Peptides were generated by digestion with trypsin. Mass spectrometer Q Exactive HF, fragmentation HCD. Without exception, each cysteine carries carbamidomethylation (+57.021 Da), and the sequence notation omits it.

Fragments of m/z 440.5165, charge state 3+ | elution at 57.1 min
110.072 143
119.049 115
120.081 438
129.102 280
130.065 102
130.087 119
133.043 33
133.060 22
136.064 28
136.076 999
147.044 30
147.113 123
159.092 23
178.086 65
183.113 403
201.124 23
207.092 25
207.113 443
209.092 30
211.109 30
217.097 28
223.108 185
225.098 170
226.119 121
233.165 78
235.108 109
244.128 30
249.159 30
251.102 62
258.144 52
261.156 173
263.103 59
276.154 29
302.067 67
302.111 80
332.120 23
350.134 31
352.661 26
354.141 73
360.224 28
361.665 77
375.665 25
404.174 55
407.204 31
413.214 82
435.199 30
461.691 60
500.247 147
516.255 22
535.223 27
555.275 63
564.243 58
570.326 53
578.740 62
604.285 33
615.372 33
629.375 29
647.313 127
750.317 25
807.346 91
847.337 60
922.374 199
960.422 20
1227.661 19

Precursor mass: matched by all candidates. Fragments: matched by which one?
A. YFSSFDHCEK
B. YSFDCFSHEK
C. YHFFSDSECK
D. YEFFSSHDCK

Answer: B (YSFDCFSHEK). Count the b and y ions that match: 5 for A, 13 for B, 2 for C and 2 for D.

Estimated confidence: near certain, 99%
Peak assignments:
* 136.076 = Imm-Y
* 207.113 = y3++
* 120.081 = Imm-F
* 129.102 = y1-H2O
* 922.374 = y7
* 223.108 = a2
* 225.098 = int(SH)
* 500.247 = y4
* 110.072 = Imm-H
* 647.313 = y5
* 147.113 = y1
* 130.087 = y1-NH3
* 235.108 = int(SF)
* 807.346 = y6
* 413.214 = y3
* 354.141 = int(SHE)
* 251.102 = b2
* 578.740 = y9++
* 461.691 = y7++
* 263.103 = int(FD)
* 404.174 = y6++
* 258.144 = y2-H2O
* 133.043 = Imm-C(cam)
* 350.134 = int(SFD)
* 276.154 = y2
* 217.097 = int(SF-H2O)
* 535.223 = y8++